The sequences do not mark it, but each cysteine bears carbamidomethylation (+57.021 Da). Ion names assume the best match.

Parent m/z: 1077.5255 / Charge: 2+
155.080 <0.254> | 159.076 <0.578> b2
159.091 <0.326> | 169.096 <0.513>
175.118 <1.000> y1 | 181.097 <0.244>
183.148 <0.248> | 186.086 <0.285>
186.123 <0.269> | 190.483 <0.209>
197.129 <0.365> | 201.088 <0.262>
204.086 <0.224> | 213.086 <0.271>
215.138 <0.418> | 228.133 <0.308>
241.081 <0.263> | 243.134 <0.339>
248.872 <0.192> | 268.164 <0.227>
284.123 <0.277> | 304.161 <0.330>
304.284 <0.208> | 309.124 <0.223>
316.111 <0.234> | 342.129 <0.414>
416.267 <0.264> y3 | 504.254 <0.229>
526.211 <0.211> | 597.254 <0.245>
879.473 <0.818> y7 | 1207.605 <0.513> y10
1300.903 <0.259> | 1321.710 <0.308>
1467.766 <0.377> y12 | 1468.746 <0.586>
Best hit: SAEDANVFLVNDFQSTLQR 0.90
PTMs: none
Calculated mass: 2153.0389 Da
Precursor error: -1.1 ppm
Share of listed intensity explained: 29%
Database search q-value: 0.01
Precursor neutral mass: 2153.036 Da
Residues whose order the peaks leave open: S1-A2, E3-V7, F8-L9, V10-D12, F13-T16, L17-Q18

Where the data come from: The proteins underwent trypsin digestion. The data were collected using HCD fragmentation.